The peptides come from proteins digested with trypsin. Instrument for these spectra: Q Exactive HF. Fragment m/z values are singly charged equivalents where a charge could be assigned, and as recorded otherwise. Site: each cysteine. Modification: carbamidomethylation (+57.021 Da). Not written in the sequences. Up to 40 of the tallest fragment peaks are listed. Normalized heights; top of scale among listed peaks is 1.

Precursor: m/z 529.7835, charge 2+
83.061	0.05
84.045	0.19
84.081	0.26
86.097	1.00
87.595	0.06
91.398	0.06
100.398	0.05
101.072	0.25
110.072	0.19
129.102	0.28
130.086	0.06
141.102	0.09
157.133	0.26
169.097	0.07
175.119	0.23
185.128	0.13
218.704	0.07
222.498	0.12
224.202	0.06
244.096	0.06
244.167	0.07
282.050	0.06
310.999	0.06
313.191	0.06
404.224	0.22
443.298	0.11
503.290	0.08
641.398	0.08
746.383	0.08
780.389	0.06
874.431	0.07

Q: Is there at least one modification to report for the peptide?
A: No reportable modification.

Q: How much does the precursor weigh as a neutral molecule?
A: From (m/z − 1.00728) × 2 we get 1057.552 Da.

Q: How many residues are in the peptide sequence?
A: 9 amino acid residues.

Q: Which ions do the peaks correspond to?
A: 86.097 is Imm-L/I; 157.133 is a2; 101.072 is Imm-Q; 175.119 is y1; 404.224 is y3; 84.045 is Imm-E-H2O; 185.128 is b2; 746.383 is y6; 503.290 is y4; 874.431 is y7; 313.191 is b3

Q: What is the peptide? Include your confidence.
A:
1. IAQNEVTQR (prob. 0.99)

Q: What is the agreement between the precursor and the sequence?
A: The error is +0.8 ppm, given a calculated m/z of 529.7831.